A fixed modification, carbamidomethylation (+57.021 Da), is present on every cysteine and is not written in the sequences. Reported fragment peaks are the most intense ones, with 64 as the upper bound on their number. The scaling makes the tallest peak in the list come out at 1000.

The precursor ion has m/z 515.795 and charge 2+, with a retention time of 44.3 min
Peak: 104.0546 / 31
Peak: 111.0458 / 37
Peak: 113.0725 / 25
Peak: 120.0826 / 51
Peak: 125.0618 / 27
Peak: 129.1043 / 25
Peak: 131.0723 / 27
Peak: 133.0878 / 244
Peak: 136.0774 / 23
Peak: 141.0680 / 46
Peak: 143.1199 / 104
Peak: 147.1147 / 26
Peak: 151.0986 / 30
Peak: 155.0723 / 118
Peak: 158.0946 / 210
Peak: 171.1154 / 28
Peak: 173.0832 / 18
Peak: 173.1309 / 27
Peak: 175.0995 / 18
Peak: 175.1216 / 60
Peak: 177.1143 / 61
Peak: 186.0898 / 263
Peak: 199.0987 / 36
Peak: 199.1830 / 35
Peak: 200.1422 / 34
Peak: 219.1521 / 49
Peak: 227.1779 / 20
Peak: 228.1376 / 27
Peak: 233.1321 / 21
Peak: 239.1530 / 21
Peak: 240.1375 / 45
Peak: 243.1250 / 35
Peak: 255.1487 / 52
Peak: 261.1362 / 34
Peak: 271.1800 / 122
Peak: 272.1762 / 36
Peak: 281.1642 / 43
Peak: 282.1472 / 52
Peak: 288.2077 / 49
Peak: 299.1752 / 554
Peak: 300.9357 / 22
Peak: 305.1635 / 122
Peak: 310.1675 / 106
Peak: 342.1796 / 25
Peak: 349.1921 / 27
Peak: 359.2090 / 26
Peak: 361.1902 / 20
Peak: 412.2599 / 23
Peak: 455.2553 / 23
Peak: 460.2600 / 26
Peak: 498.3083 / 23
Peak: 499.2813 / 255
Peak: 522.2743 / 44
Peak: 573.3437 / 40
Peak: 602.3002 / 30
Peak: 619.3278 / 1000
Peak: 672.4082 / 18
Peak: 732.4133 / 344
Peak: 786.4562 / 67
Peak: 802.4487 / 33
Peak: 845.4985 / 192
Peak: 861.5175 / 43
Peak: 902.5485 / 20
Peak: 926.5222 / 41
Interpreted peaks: 175.1216 = y1 | 272.1762 = y2 | 359.2090 = y3 | 522.2743 = y4 | 619.3278 = y5 | 310.1675 = y5²⁺ | 732.4133 = y6 | 845.4985 = y7 | 186.0898 = b2 | 299.1752 = b3 | 412.2599 = b4 | 255.1487 = y2-NH3 | 342.1796 = y3-NH3 | 602.3002 = y5-NH3 | 281.1642 = b3-H2O | 282.1472 = b3-NH3 | 158.0946 = a2 | 271.1800 = a3 | 199.1830 = internal LL-CO | 227.1779 = internal LL | 136.0774 = immonium Y
Assignment: NALLPYSPR 99%
Chemical formula: C47H75N13O13; Theoretical neutral mass: 1029.5607 Da; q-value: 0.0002; Source protein: ATP-dependent Clp protease ATP-binding subunit (RAK27_12115, A0AAW9JXQ5); Position in protein: 78-86; Taxon: Carnobacterium maltaromaticum; Precursor neutral mass: 1029.575 Da; Order not shown by the fragments: N1-A2

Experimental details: The protease used was trypsin. Instrument: Q Exactive HF-X, HCD.